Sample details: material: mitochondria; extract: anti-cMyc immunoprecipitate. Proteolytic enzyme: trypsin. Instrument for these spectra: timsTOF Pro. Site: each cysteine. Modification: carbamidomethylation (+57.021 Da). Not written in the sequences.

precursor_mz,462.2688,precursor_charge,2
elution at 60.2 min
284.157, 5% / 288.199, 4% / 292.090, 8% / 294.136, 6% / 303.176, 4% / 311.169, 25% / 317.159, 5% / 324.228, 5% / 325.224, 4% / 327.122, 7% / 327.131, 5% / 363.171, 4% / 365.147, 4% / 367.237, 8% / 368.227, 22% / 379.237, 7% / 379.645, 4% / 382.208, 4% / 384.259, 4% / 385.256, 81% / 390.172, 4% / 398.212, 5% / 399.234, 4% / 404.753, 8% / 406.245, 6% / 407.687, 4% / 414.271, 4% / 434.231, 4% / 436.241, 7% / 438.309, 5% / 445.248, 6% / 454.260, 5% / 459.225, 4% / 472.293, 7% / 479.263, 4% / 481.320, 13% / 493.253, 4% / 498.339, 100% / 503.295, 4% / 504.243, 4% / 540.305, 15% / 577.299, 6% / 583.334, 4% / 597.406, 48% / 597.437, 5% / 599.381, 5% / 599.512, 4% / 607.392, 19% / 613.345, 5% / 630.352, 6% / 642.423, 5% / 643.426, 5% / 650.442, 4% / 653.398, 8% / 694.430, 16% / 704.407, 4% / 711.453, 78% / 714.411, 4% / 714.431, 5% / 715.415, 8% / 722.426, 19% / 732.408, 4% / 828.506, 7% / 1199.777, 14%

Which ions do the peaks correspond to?
288.20,y2
311.17,int. PNV
324.23,int. LPI
327.13,b3
368.23,y3-NH3
385.26,y3
404.75,y7(2+)
481.32,y4-NH3
498.34,y4
597.41,y5
694.43,y6-NH3
711.45,y6

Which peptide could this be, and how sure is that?
DPNVLPIR
Certainty: firm

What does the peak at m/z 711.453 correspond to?
m/z 711.453 corresponds to y6, i.e. the last 6 residues (NVLPIR), charge 1+.

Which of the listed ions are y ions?
y2, y3, y4, y5, y6 and y7.

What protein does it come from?
Protoporphyrinogen oxidase (hem14, Q10062), residues 335 to 342.